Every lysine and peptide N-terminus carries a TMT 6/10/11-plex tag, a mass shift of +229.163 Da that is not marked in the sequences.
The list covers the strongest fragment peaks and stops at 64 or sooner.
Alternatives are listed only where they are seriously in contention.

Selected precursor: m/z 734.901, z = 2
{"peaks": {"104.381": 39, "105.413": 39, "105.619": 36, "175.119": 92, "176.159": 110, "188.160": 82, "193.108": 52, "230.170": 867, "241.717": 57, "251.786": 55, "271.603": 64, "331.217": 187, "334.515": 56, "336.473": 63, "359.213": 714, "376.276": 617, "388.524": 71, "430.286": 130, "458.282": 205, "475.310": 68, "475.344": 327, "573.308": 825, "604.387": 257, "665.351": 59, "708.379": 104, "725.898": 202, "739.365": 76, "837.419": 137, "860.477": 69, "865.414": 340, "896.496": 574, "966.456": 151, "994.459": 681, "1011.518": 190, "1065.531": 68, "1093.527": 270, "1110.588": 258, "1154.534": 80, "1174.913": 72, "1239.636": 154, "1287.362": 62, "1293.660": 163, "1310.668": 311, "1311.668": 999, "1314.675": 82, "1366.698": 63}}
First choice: EVDYEEVK
Chance of being right: 99%
PTMs: only the fixed ones | Matched intensity: 69% | Organism: Canis lupus | Observed mass: 1467.787 Da | Order not shown by the fragments: Y4-E5
Fragment ions: y1 = 376.276 | y2 = 475.344 | y3 = 604.387 | y5 = 896.496 | y6 = 1011.518 | y7 = 1110.588 | b1 = 359.213 | b2 = 458.282 | b3 = 573.308 | b5 = 865.414 | b6 = 994.459 | b7 = 1093.527 | a1 = 331.217 | a2 = 430.286 | a5 = 837.419 | a6 = 966.456 | a7 = 1065.531 | p-H2O^2+ = 725.898 | intact tag = 230.170

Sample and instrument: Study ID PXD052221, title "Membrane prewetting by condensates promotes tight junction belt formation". The origin of the sample is Canis lupus familiaris. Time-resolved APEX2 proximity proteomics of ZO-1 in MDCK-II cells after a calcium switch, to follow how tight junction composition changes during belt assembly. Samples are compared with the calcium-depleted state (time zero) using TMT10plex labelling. Conditions of this sample: strain: MDCK-II. Peptides were generated by digestion with trypsin. Acquisition instrument: Orbitrap Fusion Lumos.